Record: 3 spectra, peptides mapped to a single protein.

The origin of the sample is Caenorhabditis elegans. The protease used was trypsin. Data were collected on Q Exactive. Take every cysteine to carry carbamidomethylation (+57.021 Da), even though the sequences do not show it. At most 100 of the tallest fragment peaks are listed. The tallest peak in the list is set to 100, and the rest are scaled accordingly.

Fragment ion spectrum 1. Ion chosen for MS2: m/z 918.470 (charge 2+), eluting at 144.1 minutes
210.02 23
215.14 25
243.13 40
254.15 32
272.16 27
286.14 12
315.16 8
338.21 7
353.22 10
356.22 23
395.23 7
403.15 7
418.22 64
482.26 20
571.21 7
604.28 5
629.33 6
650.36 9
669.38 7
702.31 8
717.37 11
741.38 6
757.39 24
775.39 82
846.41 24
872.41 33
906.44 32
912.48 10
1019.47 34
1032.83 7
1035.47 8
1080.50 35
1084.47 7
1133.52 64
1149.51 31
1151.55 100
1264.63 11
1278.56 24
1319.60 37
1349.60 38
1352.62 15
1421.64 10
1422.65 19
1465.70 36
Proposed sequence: GITVNSIAYAELADGWR
Est. probability: 0.99
Ions assigned: IT internal (215.14), EL internal (243.13), b3-H2O (254.15), b3 (272.16), TVN internal (315.16), b4-H2O (353.22), y3 (418.22), y5 (604.28), y6 (717.37), y7 (846.41), y9 (1080.50), y10-H2O (1133.52), y10 (1151.55), y11 (1264.63), y13 (1465.70)
Likely also present: LDGETWNFDQFSTFK, charge 2, m/z 917.92; its peaks: b3 (286.14), y3 (395.23), y4 (482.26), y5 (629.33), b6 (702.31), y6 (757.39), y7 (872.41), y10 (1319.60)

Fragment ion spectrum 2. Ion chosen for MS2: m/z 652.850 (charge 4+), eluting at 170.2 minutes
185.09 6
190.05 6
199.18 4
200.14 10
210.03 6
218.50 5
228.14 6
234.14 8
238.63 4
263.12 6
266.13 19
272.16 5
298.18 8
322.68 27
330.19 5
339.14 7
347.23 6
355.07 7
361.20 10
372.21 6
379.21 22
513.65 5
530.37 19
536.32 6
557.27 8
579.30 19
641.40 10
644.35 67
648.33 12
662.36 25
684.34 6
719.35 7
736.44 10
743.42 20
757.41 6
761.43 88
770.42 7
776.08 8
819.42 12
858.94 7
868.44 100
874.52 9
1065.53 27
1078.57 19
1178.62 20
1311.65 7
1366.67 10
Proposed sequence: HQLPVSVIPSLAGMISQEMDKLSK
Est. probability: 0.99
Ions assigned: PS internal (185.09), y2 (234.14), b4++ (238.63), b2 (266.13), SLA internal (272.16), IPS internal (298.18), b6-H2O++ (322.68), y3 (347.23), y6++ (361.20), b7-H2O++ (372.21), b3 (379.21), PSLAGM internal (557.27), b6-H2O (644.35), b6 (662.36), y13++ (719.35), b7-H2O (743.42), b7 (761.43), y15++ (819.42), y16-H2O++ (858.94), b8 (874.52), y9 (1065.53), y10 (1178.62), y12 (1366.67)

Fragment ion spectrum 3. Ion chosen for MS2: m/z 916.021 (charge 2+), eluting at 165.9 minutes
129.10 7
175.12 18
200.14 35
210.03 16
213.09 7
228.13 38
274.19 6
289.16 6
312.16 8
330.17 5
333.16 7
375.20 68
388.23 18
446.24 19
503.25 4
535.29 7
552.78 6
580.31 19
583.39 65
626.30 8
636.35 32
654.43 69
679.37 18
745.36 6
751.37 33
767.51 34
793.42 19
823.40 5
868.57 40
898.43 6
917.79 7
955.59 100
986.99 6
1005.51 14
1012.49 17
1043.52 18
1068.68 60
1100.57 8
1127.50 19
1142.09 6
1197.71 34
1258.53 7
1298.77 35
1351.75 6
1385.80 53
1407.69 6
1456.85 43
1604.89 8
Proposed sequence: NLFASTELSTLAPLVVR
Est. probability: 0.99
Ions assigned: y1 (175.12), a2 (200.14), b2 (228.13), y2 (274.19), b3 (375.20), b4 (446.24), y5 (583.39), y6 (654.43), b7-H2O (745.36), y7 (767.51), y8 (868.57), y9 (955.59), y10 (1068.68), y11 (1197.71), y12 (1298.77), y13 (1385.80), y14 (1456.85)

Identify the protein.
Ubiquitin fusion degradation protein 3 homolog (ufd-3, G5EES6).

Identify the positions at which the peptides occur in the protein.
GITVNSIAYAELADGWR (73-89), HQLPVSVIPSLAGMISQEMDKLSK (469-492), NLFASTELSTLAPLVVR (726-742).

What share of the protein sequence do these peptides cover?
The sequence coverage is 58 of 860 residues, equal to 7%.